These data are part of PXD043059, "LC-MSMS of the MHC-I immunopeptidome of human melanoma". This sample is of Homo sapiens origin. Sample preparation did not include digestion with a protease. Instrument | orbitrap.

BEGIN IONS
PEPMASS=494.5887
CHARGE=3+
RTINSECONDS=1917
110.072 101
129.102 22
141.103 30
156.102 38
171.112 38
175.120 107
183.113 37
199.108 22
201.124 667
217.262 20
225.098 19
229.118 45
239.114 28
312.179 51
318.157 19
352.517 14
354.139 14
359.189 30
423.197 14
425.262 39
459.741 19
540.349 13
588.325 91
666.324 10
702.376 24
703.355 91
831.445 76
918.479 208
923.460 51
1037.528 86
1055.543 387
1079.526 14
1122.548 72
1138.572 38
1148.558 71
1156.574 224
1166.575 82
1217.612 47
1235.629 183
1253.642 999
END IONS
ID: DIPTHSKDYIHR - 99%
Mods: none
Molecular formula: C65H100N20O20
Calculated mass: 1480.7423 Da
Mass error: +1.3 ppm
Intensity explained: 86%
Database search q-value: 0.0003
Protein: Probable ATP-dependent RNA helicase DDX47 (DDX47, Q9H0S4)
Taxon: Homo sapiens
Neutral mass: 1480.744 Da
Marked peaks: immonium H at 110.072, int PT-CO at 171.112, y1 at 175.120, int PT at 199.108, a2 at 201.124, int HS at 225.098, b2 at 229.118, int TH at 239.114, y2 at 312.179, int PTHS at 423.197, y3 at 425.262, y7^2 at 459.741, y4 at 588.325, int PTHSKD at 666.324, y5 at 703.355, y6 at 831.445, y7 at 918.479, y8-H2O at 1037.528, y8 at 1055.543, y9-H2O at 1138.572, y9 at 1156.574, y10-H2O at 1235.629, y10 at 1253.642